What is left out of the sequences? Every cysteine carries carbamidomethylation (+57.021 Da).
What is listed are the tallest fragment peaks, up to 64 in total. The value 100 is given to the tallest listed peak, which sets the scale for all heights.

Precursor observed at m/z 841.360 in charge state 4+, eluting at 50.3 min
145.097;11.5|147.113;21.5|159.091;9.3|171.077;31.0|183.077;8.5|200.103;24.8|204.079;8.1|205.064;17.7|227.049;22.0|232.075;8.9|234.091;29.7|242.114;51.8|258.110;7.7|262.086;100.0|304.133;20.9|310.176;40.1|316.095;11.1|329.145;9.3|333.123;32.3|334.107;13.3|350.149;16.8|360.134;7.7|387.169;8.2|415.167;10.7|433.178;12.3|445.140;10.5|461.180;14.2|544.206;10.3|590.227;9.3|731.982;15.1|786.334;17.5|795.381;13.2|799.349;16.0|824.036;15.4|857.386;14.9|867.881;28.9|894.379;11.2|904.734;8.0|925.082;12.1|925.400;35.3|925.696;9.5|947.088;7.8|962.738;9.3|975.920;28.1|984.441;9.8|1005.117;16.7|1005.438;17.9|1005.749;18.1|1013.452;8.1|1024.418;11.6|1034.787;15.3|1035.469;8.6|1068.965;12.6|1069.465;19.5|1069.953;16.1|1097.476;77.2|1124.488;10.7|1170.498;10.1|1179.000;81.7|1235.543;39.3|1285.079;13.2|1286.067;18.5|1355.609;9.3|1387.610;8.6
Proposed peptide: TCAQEGM(ox)VLYGWTDHSACRPACPAGMEYK
Probability correct: 0.99
Modifications: oxidation on M7
Elemental formula: C141H212N40O46S5
Monoisotopic mass: 3361.4083 Da
Bond coverage: 16 of 28
From protein: von Willebrand factor (Vwf, Q8CIZ8)
Position in protein: 274-302
Order not shown by the fragments: T1-C2, G6-M7, S16-C22, P23-E27
Labelled peaks: 147.11: y1; 159.09: W immonium; 200.10: internal AQ; 204.08: internal CA-CO; 205.06: internal GM(ox); 232.08: internal CA; 234.09: a2; 258.11: internal QE; 262.09: b2; 304.13: internal GM(ox)V; 310.18: y2; 316.10: internal EGM(ox)-H2O; 329.15: internal AQE; 333.12: b3; 334.11: internal EGM(ox); 360.13: internal CAQ; 433.18: internal EGM(ox)V; 461.18: b4; 590.23: b5; 731.98: y19+++; 786.33: y20+++; 795.38: y7; 799.35: y14++; 824.04: y21+++; 867.88: y15++; 925.08: y24+++; 925.40: y16++; 975.92: y17++; 1068.97: y18++; 1069.47: y18++ isotope; 1097.48: y19++; 1170.50: y20-NH3++; 1179.00: y20++; 1235.54: y21++; 1285.08: y22++

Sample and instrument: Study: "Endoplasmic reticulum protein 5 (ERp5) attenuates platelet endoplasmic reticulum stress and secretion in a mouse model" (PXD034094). Sampled organism(s): Mus musculus. The sample: genotype: wild type; material: platelet releasate; treatment: thrombin 0.5 U/ml; time: 5 min; sex: male. Proteolysis was carried out with trypsin. Which instrument and fragmentation? Q Exactive HF and HCD.